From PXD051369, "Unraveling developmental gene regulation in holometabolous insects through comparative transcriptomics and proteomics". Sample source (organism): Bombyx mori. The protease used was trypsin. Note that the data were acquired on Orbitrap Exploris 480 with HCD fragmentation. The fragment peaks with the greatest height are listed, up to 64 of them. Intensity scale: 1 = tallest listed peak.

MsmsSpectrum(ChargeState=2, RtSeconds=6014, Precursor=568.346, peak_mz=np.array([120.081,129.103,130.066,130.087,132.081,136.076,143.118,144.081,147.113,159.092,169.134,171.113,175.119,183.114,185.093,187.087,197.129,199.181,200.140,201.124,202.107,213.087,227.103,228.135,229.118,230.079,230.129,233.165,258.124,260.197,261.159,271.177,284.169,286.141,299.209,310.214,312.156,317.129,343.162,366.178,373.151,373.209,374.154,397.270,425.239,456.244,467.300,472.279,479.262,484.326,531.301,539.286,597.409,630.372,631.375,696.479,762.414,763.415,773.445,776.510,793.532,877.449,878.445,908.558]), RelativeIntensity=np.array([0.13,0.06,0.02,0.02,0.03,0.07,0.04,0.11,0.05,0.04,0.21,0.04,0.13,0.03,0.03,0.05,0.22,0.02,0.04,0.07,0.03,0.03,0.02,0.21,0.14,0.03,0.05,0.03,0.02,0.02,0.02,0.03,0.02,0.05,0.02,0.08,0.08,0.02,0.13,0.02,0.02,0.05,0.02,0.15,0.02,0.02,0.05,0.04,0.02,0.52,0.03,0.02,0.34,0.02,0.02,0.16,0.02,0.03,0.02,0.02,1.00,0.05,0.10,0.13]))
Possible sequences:
1. GGLDPVLPVLR (0.99)
Modified residues: none; Explained intensity: 74%; Bonds covered: 6 of 10; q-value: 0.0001; Precursor neutral mass: 1134.677 Da; Residues whose order the peaks leave open: G1-L3, P8-L10
Peak assignments: y7 (793.532); y4 (484.326); y5 (597.409); internal PV (197.129); b3 (228.135); internal PV-28 (169.134); y6 (696.479); y7^2 (397.270); internal LD (229.118); y1 (175.119); y8 (908.558); b4 (343.162); internal PVL (310.214); internal DPV (312.156); internal LD-28 (201.124); y4-17 (467.300); internal GLD (286.141); internal GL-28 (143.118); internal GL (171.113); a3 (200.140); internal DP (213.087); y2-17 (271.177); internal DP-28 (185.093); y7-17 (776.510); internal LDPV (425.239); b6 (539.286); y5^2 (299.209)